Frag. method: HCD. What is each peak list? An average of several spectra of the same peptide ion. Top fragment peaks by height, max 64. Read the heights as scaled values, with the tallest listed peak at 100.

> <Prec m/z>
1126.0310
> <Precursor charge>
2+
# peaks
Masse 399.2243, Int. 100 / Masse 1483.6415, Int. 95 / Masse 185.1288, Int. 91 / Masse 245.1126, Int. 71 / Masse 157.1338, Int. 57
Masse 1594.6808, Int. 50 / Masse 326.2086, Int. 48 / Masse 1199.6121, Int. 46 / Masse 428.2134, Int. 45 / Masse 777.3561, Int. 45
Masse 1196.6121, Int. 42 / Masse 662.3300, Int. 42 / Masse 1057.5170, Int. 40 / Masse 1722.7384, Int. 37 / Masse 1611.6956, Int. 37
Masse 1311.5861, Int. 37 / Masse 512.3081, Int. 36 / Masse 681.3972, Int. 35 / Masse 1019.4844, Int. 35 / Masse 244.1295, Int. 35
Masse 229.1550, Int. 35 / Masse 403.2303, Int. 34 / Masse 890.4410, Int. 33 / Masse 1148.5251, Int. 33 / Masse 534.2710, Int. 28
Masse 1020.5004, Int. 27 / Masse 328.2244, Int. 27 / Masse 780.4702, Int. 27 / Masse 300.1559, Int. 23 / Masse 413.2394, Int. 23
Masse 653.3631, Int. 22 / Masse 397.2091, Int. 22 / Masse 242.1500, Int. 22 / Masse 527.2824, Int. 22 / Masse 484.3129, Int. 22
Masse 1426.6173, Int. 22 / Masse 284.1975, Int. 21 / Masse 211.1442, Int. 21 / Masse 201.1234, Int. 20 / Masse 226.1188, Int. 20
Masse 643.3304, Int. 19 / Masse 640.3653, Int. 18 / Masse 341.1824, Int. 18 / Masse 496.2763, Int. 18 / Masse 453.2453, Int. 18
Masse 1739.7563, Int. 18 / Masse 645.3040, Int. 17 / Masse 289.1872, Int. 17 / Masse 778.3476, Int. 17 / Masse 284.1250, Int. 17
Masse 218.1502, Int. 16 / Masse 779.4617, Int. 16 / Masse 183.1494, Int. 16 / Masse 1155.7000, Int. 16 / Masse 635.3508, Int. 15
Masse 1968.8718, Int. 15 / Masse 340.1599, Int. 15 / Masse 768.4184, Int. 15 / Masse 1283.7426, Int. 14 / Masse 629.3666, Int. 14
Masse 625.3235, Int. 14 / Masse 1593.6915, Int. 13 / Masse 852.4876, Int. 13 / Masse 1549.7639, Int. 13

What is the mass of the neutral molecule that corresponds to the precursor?
(m/z − 1.00728) × 2 = 2250.047 Da.

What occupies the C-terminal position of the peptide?
K (lysine).

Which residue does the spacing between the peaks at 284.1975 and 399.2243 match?
The step is 115.0268; aspartate (D) has residue mass 115.0269 and matches it.

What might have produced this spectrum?
AIVDLQQGDYEELDQMNAAK
Probability: 99%
Lower-ranked matches: none found

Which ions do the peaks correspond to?
218.1502 (y2) | 289.1872 (y3) | 403.2303 (y4) | 534.2710 (y5) | 662.3300 (y6) | 777.3561 (y7) | 890.4410 (y8) | 1019.4844 (y9) | 1148.5251 (y10) | 1311.5861 (y11) | 1426.6173 (y12) | 1483.6415 (y13) | 1611.6956 (y14) | 1739.7563 (y15) | 185.1288 (b2) | 284.1975 (b3) | 399.2243 (b4) | 512.3081 (b5) | 640.3653 (b6) | 768.4184 (b7) | 201.1234 (y2-17) | 645.3040 (y6-17) | 1593.6915 (y14-18) | 1594.6808 (y14-17) | 1722.7384 (y15-17) | 157.1338 (a2) | 484.3129 (a5) | 242.1500 (internal-LQ) | 778.3476 (y7 iso1) | 1020.5004 (y9 iso1)

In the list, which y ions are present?
y2, y3, y4, y5, y6, y7, y8, y9, y10, y11, y12, y13, y14 and y15.

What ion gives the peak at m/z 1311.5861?
It is y11 at m/z 1311.5861: the last 11 residues (YEELDQMNAAK), charge 1+.